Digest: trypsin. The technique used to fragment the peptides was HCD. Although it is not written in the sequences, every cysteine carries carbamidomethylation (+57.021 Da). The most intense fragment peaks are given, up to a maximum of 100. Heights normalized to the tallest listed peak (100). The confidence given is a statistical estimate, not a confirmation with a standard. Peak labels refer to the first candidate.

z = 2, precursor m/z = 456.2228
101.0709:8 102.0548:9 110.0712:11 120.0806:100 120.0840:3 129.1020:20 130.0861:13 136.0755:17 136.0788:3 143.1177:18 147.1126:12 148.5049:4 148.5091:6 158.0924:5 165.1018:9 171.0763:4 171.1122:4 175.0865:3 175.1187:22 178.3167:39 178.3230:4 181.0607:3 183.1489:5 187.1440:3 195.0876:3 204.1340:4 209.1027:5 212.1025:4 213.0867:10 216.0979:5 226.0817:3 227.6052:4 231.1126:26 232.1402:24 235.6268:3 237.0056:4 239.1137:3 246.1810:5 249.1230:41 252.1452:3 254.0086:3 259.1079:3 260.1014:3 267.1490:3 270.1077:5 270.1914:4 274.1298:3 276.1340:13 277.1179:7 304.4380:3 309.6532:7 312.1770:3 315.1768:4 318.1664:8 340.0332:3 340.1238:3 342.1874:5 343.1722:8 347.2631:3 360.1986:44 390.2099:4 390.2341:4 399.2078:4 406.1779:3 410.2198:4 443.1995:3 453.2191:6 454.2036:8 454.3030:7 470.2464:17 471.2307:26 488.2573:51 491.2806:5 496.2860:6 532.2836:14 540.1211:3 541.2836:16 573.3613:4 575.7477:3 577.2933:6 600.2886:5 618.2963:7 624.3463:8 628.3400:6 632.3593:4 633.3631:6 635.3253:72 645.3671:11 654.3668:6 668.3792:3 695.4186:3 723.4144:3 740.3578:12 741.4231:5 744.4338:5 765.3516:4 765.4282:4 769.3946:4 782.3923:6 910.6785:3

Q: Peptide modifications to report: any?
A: No, there is none to report.

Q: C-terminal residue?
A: Arginine (R)

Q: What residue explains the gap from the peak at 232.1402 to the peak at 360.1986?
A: Spacing 128.0584 -> glutamine (Q), residue mass 128.0586.

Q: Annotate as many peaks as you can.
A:
m/z 101.07: Imm-Q
m/z 102.05: a1
m/z 120.08: Imm-F
m/z 158.09: y1-NH3
m/z 175.12: y1
m/z 232.14: y2
m/z 249.12: a2
m/z 259.11: b2-H2O
m/z 276.13: internal-FQ
m/z 277.12: b2
m/z 309.65: y5-NH3++
m/z 318.17: y5++
m/z 342.19: y3-H2O
m/z 343.17: y3-NH3
m/z 360.20: y3
m/z 406.18: b3-H2O
m/z 470.25: y4-H2O
m/z 471.23: y4-NH3
m/z 488.26: y4
m/z 618.30: y5-NH3
m/z 635.33: y5
m/z 782.39: y6

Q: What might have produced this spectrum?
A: EFFQQGR (confident)

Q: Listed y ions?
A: y1, y2, y3, y4, y5 and y6.

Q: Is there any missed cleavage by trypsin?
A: There are none.

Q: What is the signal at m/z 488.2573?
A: The ion y4 accounts for m/z 488.2573: the last 4 residues (QQGR), charge 1+.

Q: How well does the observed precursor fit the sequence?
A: Error in ppm: +1.5 (calculated m/z 456.2221).